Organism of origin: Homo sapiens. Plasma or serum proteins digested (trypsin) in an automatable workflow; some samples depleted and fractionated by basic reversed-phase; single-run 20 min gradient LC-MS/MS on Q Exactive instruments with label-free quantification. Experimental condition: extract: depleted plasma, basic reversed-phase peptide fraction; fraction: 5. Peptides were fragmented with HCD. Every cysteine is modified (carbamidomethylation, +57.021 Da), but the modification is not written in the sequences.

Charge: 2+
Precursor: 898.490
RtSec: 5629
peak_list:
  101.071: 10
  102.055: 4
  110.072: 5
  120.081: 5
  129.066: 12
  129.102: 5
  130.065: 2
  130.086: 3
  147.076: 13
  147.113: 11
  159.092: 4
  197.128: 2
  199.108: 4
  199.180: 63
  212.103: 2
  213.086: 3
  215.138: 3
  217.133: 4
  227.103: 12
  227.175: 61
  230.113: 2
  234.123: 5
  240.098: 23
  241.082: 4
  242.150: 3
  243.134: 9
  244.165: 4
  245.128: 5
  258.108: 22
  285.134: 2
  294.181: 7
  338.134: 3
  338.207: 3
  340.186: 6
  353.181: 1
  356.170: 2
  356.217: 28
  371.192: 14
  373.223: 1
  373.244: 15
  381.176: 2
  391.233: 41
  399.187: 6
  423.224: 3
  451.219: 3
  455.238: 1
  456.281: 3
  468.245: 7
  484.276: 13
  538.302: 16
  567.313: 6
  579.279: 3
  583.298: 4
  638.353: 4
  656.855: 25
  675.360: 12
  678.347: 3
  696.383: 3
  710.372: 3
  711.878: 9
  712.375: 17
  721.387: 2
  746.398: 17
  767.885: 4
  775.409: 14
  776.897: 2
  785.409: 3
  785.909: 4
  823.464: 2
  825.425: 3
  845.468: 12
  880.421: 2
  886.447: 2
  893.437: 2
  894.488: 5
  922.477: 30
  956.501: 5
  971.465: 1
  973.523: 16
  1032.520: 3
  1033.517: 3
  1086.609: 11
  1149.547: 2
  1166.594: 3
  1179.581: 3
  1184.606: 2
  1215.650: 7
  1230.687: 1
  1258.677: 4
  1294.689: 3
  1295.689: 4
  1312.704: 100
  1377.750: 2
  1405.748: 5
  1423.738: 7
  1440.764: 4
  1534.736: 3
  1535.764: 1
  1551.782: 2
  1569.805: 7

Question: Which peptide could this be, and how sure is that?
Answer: LLEQPEIQVAHFPFK
Certainty: 99%

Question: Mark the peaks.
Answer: 1312.70 [y11] | 199.18 [a2] | 227.18 [b2] | 391.23 [y3] | 356.22 [b3] | 656.86 [y11 2+] | 240.10 [int(EQ-H2O)] | 258.11 [int(EQ)] | 712.38 [y12-NH3 2+] | 746.40 [y6] | 538.30 [y4] | 973.52 [y8] | 371.19 [int(LEQ)] | 484.28 [b4] | 675.36 [y5] | 227.10 [int(PE)] | 845.47 [y7] | 1086.61 [y9] | 147.11 [y1] | 101.07 [imm(Q)] | 243.13 [int(LE)] | 711.88 [y12-H2O 2+] | 1423.74 [y12-NH3] | 1569.81 [y13] | 468.25 [int(LEQP)] | 294.18 [y2] | 1215.65 [y10] | 567.31 [int(PEIQV)] | 340.19 [int(PEI)] | 1405.75 [b12] | 120.08 [imm(F)] | 129.10 [y1-H2O] | 956.50 [y8-NH3] | 245.13 [int(FP)] | 110.07 [imm(H)] | 638.35 [int(PEIQVA)] | 102.06 [imm(E)] | 1295.69 [y11-NH3] | 1440.76 [y12] | 1258.68 [b11] | 199.11 [int(PE-CO)] | 785.91 [y13 2+ isotope] | 217.13 [int(FP-CO)] | 785.41 [y13 2+] | 215.14 [int(LE-CO)] | 710.37 [b6] | 338.21 [b3-H2O] | 130.09 [y1-NH3] | 456.28 [a4] | 242.15 [int(IQ)] | 1294.69 [y11-H2O] | 356.17 [int(AHF)] | 230.11 [int(EQ-CO)] | 285.13 [int(HF)] | 1377.75 [a12] | 1551.78 [y13-H2O] | 776.90 [y13-NH3 2+] | 353.18 [int(LEQ-H2O)] | 1230.69 [a11] | 455.24 [int(VAHF)] | 373.22 [y3-H2O]